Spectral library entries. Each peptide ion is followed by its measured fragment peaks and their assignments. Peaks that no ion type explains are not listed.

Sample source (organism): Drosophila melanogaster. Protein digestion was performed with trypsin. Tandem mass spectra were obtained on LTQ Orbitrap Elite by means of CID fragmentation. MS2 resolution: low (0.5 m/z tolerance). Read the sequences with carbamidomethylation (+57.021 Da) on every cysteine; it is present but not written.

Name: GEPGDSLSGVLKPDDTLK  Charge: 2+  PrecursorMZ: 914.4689
• (361.57,33) [y3]
• (476.31,51) [y4]
• (670.52,89) [y6-H2O]
• (686.93,102) [y13^2+]
• (688.57,271) [y6]
• (689.55,43) [y6 isotope]
• (744.58,25) [y14^2+]
• (812.64,145) [y16-H2O^2+]
• (816.57,139) [y7]
• (821.74,1000) [y16^2+]
• (881.64,31) [b10-H2O]
• (929.74,70) [y8]
• (930.71,24) [y8 isotope]
• (1012.55,63) [b11]
• (1085.80,75) [y10]
• (1086.92,44) [y10 isotope]
• (1172.80,88) [y11]
• (1173.80,78) [y11 isotope]
• (1352.71,37) [b14]
• (1353.85,29) [b14 isotope]
Confidence: secure, 99%

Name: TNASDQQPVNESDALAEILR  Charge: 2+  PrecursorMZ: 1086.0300
• (601.55,121) [y5]
• (714.73,57) [y6]
• (728.53,107) [b7-NH3]
• (745.46,79) [b7]
• (785.72,111) [y7]
• (786.66,56) [y7 isotope]
• (824.68,82) [b8-H2O]
• (900.73,91) [y8]
• (987.75,141) [y9]
• (1116.70,125) [y10]
• (1117.61,61) [y10 isotope]
• (1184.62,61) [b11]
• (1230.79,278) [y11]
• (1231.79,111) [y11 isotope]
• (1271.76,56) [b12]
• (1409.87,114) [y13-NH3]
• (1426.84,1000) [y13]
• (1427.89,667) [y13 isotope]
• (1537.84,80) [y14-NH3]
• (1539.00,50) [y14-NH3 isotope]
• (1553.77,53) [b15-NH3]
• (1554.90,65) [y14]
Confidence: secure, 99%